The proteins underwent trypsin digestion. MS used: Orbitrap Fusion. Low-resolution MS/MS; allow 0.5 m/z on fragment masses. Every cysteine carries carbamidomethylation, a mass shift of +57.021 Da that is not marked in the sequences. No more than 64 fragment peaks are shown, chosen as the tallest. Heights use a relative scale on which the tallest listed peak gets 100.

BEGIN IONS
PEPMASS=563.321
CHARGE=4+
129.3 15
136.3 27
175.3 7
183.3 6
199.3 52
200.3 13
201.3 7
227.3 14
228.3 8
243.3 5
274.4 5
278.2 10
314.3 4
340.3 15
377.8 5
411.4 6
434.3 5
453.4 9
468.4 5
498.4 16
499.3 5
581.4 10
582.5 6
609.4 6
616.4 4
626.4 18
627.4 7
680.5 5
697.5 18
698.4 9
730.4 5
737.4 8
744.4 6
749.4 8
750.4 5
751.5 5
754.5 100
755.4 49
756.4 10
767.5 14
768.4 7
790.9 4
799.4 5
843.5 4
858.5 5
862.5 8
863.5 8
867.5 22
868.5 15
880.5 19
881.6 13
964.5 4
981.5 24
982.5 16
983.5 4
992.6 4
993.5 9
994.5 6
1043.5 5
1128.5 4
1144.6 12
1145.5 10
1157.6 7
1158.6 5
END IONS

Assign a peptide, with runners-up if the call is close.
* IIEAVKPLEIYNLGAQSHVR (99%)

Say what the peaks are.
136.3 [immonium Y]; 175.3 [y1]; 199.3 [a2]; 227.3 [b2]; 274.4 [y2]; 377.8 [y7++]; 411.4 [y3]; 434.3 [y8++]; 498.4 [y4 or a5]; 609.4 [y5-NH3]; 626.4 [y5]; 627.4 [y5 M+1]; 680.5 [y6-NH3]; 697.5 [y6]; 698.4 [y6 M+1]; 737.4 [y7-NH3]; 751.5 [b7]; 754.5 [y7]; 755.4 [y7 M+1]; 867.5 [y8]; 868.5 [y8 M+1]; 981.5 [y9]; 982.5 [y9 M+1]; 993.5 [b9]; 994.5 [b9 M+1]; 1144.6 [y10]; 1145.5 [y10 M+1]

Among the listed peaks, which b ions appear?
b2, b7 and b9.

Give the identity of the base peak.
m/z 754.5 represents y7, namely the last 7 residues (GAQSHVR), charge 1+.